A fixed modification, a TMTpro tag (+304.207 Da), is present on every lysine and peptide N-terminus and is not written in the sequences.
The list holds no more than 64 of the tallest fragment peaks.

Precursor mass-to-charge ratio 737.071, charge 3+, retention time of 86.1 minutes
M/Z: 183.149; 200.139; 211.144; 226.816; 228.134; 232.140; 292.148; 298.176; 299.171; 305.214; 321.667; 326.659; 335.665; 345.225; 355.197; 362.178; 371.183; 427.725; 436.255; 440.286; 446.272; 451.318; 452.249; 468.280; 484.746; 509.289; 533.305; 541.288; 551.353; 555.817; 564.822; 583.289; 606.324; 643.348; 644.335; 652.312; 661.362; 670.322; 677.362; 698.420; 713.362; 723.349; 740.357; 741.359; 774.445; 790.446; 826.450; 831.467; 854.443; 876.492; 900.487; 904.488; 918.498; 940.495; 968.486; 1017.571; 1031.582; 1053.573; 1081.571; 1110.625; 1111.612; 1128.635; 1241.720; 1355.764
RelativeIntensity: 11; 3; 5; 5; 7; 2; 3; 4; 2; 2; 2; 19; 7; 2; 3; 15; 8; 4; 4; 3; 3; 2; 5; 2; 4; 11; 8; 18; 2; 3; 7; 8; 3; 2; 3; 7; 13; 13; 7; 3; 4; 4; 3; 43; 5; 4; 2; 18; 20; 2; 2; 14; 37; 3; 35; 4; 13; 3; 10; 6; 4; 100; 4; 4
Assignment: MM[Oxidation]SALNLPLSGIQSTLGR (prob. 55%) / M[Oxidation]MSALNLPLSGIQSTLGR (prob. 45%)
Too few site-determining ions to place the modification firmly.
Peak labels (top candidate):
232.14  y(2)
345.23  y(3)
446.27  y(4)
533.31  y(5)
661.36  y(6)
774.45  y(7)
831.47  y(8)
918.50  y(9)
1031.58  y(10)
1128.64  y(11)
564.82  y(11)(2+)
1241.72  y(12)
1355.76  y(13)
436.26  b(1)
583.29  b(2)
670.32  b(3)
741.36  b(4)
854.44  b(5)
968.49  b(6)
1081.57  b(7)
643.35  y(6)-H2O
644.34  y(6)-NH3
900.49  y(9)-H2O
1110.63  y(11)-H2O
1111.61  y(11)-NH3
555.82  y(11)-H2O(2+)
606.32  b(3)-CH4SO
652.31  b(3)-H2O
677.36  b(4)-CH4SO
723.35  b(4)-H2O
790.45  b(5)-CH4SO
904.49  b(6)-CH4SO
1017.57  b(7)-CH4SO
713.36  a(4)
826.45  a(5)
940.50  a(6)
1053.57  a(7)
183.15  LP-CO internal
200.14  LN-CO internal
211.14  LP internal
228.13  LN internal
298.18  PLS internal
299.17  ALN internal
355.20  PLSG internal
468.28  PLSGI internal
305.21  intact tag

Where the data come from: The enzyme used for digestion was trypsin. Mass spectrometer used: Orbitrap Fusion Lumos.